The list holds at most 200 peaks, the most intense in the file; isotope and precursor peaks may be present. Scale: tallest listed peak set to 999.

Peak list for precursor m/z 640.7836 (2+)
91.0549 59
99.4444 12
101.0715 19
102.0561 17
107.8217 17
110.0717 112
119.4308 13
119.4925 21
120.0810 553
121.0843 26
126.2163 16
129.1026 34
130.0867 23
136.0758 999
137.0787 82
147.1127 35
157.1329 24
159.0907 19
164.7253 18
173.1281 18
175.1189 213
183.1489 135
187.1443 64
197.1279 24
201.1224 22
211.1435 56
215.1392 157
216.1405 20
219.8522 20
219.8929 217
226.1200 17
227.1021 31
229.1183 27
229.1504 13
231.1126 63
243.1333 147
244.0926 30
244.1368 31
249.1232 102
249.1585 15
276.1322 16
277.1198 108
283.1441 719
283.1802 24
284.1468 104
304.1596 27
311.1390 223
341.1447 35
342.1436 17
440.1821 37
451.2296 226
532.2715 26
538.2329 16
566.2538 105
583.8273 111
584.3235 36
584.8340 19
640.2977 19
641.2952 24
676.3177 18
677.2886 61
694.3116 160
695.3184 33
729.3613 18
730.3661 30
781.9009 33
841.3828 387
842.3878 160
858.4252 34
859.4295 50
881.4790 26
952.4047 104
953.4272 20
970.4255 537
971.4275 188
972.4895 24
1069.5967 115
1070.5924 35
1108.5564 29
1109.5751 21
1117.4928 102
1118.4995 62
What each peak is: 175.1189 -> y1 +R; 304.1596 -> y2 +E; 451.2296 -> y3 +F; 566.2538 -> y4 +D; 694.3116 -> y5 +Q; 841.3828 -> y6 +F; 970.4255 -> y7 +E; 1117.4928 -> y8 +F; 311.1390 -> b2 +YF; 440.1821 -> b3 +E; 677.2886 -> y5-NH3; 283.1441 -> a2; 244.0926 -> int. QD; 249.1232 -> int. FE-CO; 276.1322 -> int. FQ; 277.1198 -> int. FE; 538.2329 -> int. FQDF; 101.0715 -> imm Q; 102.0561 -> imm E; 120.0810 -> imm F; 136.0758 -> imm Y; 121.0843 -> imm F iso1; 137.0787 -> imm Y iso1; 284.1468 -> a2 iso1; 695.3184 -> y5 iso1; 842.3878 -> y6 iso1; 971.4275 -> y7 iso1; 1118.4995 -> y8 iso1
Rank 1: YFEFQDFER
Est. probability: 99%
Close rivals: none
Chemical formula: C61H77N13O18
Precursor error: +1.3 ppm
Intensity explained: 69%
Bond coverage: 8 of 8
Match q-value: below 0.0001

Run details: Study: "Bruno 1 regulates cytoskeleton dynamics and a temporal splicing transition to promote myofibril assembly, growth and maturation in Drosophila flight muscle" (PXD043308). Sample source (organism): Drosophila melanogaster. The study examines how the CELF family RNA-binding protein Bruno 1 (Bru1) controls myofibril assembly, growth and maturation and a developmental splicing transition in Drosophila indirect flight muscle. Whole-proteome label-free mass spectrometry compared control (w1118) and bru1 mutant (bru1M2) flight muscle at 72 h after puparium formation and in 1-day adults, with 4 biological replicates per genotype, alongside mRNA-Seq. Sample conditions: material: flight muscle. Proteins were cut into peptides with trypsin. Tandem mass spectra were obtained on Q Exactive HF by means of HCD fragmentation.